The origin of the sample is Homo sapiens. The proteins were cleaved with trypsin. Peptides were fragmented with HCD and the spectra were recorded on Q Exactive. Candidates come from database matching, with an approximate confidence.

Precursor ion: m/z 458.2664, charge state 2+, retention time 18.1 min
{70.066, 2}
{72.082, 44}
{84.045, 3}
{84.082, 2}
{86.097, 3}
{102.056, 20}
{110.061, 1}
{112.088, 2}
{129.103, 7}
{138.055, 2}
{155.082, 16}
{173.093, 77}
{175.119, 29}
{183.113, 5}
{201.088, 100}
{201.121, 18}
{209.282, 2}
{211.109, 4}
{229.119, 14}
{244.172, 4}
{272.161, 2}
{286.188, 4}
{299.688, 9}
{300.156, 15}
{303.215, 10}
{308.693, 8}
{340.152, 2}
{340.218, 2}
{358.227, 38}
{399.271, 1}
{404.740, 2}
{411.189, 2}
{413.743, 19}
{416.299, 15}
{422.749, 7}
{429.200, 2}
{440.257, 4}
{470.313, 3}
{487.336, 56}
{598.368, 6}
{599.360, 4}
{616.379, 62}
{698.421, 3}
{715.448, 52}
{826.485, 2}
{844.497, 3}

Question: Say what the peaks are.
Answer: y1 +R = 175.119, y2 +K = 303.215, y3 +L = 416.299, y4 +A = 487.336, y4^2 = 244.172, y5 +E = 616.379, y5^2 = 308.693, y6 +V = 715.448, y6^2 = 358.227, y7 +E = 844.497, y7^2 = 422.749, b2 +AE = 201.088, b3 +V = 300.156, b4 +E = 429.200, y2-NH3 = 286.188, y3-NH3 = 399.271, y4-NH3 = 470.313, y5-H2O = 598.368, y5-H2O^2 = 299.688, y6-NH3 = 698.421, y7-H2O = 826.485, y7-H2O^2 = 413.743, b4-H2O = 411.189, a2 = 173.093, a3 = 272.161, int EV-H2O = 211.109, int EV = 229.119, Imm-V = 72.082, Imm-E-H2O = 84.045, Imm-K-NH3 = 84.082, Imm-L/I = 86.097, Imm-E = 102.056, Imm-R-NH3 = 112.088

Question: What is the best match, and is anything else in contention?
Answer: AEVEALKR (0.99)

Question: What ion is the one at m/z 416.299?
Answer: The ion at m/z 416.299 is y3, corresponding to the last 3 residues (LKR), charge 1+.

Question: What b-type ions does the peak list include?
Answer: b2, b3 and b4.

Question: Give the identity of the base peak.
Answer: Ion b2 is the peak at m/z 201.088: the first 2 residues (AE), charge 1+.

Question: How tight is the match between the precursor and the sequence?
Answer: That is an error of -0.3 ppm, since the calculated m/z is 458.2665.